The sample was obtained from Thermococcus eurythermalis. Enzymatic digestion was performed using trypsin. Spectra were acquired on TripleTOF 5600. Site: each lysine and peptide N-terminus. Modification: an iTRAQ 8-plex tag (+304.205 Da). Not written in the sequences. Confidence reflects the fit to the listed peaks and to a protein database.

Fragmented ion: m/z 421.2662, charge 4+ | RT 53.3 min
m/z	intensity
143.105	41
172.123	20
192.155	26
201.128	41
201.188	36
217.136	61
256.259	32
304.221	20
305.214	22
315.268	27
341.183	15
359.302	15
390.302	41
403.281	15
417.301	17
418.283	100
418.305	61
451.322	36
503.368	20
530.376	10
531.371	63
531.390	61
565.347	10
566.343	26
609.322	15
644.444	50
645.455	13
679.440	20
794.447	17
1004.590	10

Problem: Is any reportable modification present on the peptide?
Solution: No, none.

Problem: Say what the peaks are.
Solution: 451.322 [y1]; 566.343 [y2]; 679.440 [y3]; 794.447 [y4]; 418.305 [b1]; 531.390 [b2]; 644.444 [b3]; 390.302 [a1]; 503.368 [a2]; 305.214 [tag ion]; 645.455 [b3 iso1]

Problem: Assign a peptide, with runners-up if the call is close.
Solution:
1. LLIMIDLDK	near certain

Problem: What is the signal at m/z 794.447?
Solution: m/z 794.447 is identified as y4, representing the last 4 residues (DLDK), charge 1+.

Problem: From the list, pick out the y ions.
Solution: y1, y2, y3 and y4.

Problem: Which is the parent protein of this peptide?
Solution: Chemotaxis protein CheW (TEU_11665, A0A097QWQ7), residues 132 to 140.

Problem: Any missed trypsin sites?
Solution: No missed cleavages.